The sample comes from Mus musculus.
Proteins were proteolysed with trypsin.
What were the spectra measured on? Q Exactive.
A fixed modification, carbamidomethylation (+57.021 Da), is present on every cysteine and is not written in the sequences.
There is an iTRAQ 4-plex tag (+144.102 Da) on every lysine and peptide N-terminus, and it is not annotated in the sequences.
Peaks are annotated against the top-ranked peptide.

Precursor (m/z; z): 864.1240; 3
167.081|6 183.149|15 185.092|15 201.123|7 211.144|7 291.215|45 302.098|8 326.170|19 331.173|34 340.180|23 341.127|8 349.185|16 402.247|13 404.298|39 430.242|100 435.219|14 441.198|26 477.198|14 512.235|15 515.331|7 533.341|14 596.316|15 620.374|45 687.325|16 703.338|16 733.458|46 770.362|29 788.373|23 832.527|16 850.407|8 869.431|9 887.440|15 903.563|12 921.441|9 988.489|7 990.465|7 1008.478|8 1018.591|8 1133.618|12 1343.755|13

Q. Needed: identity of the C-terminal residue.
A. That is lysine (K).

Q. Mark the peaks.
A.
| m/z | ion |
|---|---|
| 291.215 | y1 |
| 404.298 | y2 |
| 533.341 | y3 |
| 620.374 | y4 |
| 733.458 | y5 |
| 832.527 | y6 |
| 903.563 | y7 |
| 1018.591 | y8 |
| 1133.618 | y9 |
| 1343.755 | y11 |
| 331.173 | b2 |
| 430.242 | b3 |
| 687.325 | b5 |
| 788.373 | b6 |
| 887.440 | b7 |
| 988.489 | b8 |
| 515.331 | y3-H2O |
| 770.362 | b6-H2O |
| 869.431 | b7-H2O |
| 402.247 | a3 |
| 167.081 | int. SP-H2O |
| 183.149 | int. PL-CO |
| 185.092 | int. SP |
| 201.123 | int. TV |
| 211.144 | int. PL |
| 302.098 | int. DDA |
| 326.170 | int. EVP |
| 441.198 | int. PLDD |
| 512.235 | int. PLDDA |

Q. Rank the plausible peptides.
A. GEVPCTVTTASPLDDAVLSELK, 99%

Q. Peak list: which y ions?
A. y1, y2, y3, y4, y5, y6, y7, y8, y9 and y11.

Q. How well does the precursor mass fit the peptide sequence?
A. Calc. m/z 864.1223, error +1.9 ppm.

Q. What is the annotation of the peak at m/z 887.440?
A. Peak at m/z 887.440, assigned b7: the first 7 residues (GEVPCTV), charge 1+.